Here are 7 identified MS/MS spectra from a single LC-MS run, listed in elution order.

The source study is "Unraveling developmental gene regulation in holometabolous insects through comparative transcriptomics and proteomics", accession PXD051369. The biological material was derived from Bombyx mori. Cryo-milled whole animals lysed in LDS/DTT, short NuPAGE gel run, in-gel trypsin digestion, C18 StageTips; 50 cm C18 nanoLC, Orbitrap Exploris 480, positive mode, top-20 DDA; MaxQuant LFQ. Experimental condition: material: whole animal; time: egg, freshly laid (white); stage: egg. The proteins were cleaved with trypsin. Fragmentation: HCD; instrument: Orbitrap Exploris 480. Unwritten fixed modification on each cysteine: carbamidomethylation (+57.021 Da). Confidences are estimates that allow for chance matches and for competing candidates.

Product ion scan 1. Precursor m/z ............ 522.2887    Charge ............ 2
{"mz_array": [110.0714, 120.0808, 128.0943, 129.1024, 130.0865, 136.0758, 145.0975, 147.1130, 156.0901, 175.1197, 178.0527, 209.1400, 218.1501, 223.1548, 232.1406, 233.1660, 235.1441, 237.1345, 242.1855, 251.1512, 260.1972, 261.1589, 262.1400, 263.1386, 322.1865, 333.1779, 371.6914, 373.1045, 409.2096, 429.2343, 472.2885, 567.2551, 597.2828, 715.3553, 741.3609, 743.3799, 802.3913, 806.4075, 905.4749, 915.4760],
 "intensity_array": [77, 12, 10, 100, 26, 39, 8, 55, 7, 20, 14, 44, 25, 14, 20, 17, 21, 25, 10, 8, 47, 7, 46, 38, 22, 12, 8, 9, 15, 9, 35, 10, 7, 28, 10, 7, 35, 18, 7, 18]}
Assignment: KLSPQSPMR
How sure: good
Annotation: 175.12 is y(1); 242.19 is b(2); 715.36 is y(6); 802.39 is y(7); 915.48 is y(8)

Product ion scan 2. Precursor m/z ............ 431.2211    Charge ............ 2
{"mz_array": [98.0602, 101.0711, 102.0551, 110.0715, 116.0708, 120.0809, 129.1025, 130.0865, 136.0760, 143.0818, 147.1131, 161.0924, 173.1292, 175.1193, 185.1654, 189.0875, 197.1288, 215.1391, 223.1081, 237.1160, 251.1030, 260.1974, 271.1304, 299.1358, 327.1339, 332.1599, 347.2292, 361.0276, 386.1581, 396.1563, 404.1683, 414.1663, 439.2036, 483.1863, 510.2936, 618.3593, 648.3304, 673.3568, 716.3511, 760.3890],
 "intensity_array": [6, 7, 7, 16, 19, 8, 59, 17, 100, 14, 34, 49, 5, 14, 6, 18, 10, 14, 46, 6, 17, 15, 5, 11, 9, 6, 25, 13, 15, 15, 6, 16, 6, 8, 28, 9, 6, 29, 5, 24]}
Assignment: TSYYSIK
How sure: firm
Annotation: 129.10 is y(1)-H2O; 130.09 is y(1)-NH3; 136.08 is Imm-Y; 147.11 is y(1); 161.09 is a(2); 189.09 is b(2); 223.11 is internal SY-CO; 251.10 is internal SY; 260.20 is y(2); 327.13 is internal YY; 347.23 is y(3); 396.16 is internal SYY-H2O; 414.17 is internal SYY; 510.29 is y(4); 673.36 is y(5); 760.39 is y(6)

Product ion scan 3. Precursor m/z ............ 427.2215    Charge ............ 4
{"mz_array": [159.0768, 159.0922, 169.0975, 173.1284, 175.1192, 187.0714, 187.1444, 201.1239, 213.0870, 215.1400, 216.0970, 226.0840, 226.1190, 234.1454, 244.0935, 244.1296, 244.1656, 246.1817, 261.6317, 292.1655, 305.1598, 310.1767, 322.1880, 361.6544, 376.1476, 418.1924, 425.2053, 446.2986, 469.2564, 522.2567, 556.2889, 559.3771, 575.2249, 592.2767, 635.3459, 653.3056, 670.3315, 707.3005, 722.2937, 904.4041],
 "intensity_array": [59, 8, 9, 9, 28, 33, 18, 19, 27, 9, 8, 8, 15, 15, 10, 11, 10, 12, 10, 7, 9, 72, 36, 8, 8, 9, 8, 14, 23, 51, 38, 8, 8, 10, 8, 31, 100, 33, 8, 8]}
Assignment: VNEDKELDKLPDYK
How sure: good
Annotation: 261.63 is y(4) 2+; 292.17 is y(2)-H2O; 310.18 is y(2); 425.21 is y(3); 522.26 is y(4); 635.35 is y(5)

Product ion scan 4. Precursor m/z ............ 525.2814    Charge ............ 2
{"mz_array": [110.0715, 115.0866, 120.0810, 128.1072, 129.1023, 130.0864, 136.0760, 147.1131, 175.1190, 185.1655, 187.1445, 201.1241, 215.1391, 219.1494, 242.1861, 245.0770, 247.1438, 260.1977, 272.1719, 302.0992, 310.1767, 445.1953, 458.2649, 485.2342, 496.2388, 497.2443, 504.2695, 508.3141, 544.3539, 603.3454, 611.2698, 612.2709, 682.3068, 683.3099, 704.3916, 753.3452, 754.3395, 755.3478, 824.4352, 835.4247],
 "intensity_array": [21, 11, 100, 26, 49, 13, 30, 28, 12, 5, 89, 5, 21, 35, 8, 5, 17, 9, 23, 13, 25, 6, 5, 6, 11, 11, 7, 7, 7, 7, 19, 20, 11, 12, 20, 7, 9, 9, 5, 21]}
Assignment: TLMTVDELK
How sure: firm
Annotation: 129.10 is y(1)-H2O; 130.09 is y(1)-NH3; 147.11 is y(1); 187.14 is a(2); 215.14 is b(2); 242.19 is y(2)-H2O; 260.20 is y(2); 445.20 is internal TVDE; 504.27 is y(4); 603.35 is y(5); 704.39 is y(6); 835.42 is y(7)

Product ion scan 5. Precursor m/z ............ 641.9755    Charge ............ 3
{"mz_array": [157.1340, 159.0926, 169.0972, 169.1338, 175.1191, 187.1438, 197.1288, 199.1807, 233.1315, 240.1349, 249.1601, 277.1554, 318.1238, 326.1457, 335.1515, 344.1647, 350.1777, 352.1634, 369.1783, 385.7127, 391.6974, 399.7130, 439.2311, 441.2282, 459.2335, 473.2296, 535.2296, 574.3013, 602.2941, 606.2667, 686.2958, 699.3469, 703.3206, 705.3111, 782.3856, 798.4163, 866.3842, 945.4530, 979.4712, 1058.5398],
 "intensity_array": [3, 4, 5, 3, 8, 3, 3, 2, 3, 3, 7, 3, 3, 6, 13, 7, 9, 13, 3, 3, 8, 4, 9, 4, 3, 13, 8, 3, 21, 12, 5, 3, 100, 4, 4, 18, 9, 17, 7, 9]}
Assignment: TSHLYPVM[Oxidation]LYPAAECR
How sure: firm
Annotation: 169.10 is internal PA; 169.13 is internal PV-CO; 175.12 is y(1); 197.13 is internal PV; 240.13 is internal PAA; 249.16 is internal LY-CO; 277.16 is internal LY; 318.12 is y(2)-NH3; 326.15 is b(3); 335.15 is y(2); 344.16 is internal PVM[Oxidation]; 350.18 is b(6) 2+; 352.16 is y(6) 2+; 369.18 is internal PAAE; 399.71 is b(7) 2+; 439.23 is b(4); 473.23 is b(8) 2+; 535.23 is y(4); 574.30 is a(5); 602.29 is b(5); 606.27 is y(5); 686.30 is y(6)-NH3; 699.35 is b(6); 703.32 is y(6); 798.42 is b(7); 866.38 is y(7); 945.45 is b(8); 979.47 is y(8); 1058.54 is b(9)

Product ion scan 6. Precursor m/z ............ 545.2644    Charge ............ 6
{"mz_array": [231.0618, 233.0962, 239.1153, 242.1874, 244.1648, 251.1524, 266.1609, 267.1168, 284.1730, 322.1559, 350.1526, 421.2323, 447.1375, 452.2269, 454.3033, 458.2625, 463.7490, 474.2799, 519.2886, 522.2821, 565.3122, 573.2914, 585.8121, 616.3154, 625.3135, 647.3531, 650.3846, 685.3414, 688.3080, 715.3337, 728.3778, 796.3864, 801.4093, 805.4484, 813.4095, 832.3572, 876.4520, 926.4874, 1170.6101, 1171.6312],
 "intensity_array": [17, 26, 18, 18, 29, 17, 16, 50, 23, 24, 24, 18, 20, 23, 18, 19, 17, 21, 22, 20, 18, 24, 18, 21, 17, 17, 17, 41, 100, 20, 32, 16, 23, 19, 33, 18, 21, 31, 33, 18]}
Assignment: KITDDDLTMYWDDVKEQPFLQYHTHK
How sure: good
Annotation: 231.06 is internal DD; 233.10 is internal TM; 239.12 is internal HT; 242.19 is b(2); 266.16 is y(2)-H2O; 284.17 is y(2); 322.16 is internal YW-CO; 350.15 is internal YW; 447.14 is internal TDDD; 458.26 is b(4); 463.75 is y(7) 2+; 522.28 is y(4); 573.29 is b(5); 585.81 is y(9) 2+; 685.34 is y(5); 688.31 is b(6); 796.39 is y(6)-NH3; 801.41 is b(7); 813.41 is y(6); 876.45 is y(14)-H2O 2+; 926.49 is y(7); 1170.61 is y(9)

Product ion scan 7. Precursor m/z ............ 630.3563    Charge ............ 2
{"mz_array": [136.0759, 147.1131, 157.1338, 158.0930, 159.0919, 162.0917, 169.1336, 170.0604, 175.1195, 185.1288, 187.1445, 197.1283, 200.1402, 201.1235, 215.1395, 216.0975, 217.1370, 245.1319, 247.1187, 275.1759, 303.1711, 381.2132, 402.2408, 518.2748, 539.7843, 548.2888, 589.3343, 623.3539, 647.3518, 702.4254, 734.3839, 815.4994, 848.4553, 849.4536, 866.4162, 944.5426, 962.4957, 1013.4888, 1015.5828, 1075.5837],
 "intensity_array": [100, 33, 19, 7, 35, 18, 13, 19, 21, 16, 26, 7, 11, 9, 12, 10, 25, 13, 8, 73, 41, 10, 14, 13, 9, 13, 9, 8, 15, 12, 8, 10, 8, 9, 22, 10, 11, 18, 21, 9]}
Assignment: MLAELLVVSER
How sure: firm
Annotation: 158.09 is y(1)-NH3; 175.12 is y(1); 217.14 is a(2); 245.13 is b(2); 589.33 is y(5); 702.43 is y(6); 815.50 is y(7); 944.54 is y(8); 1015.58 is y(9)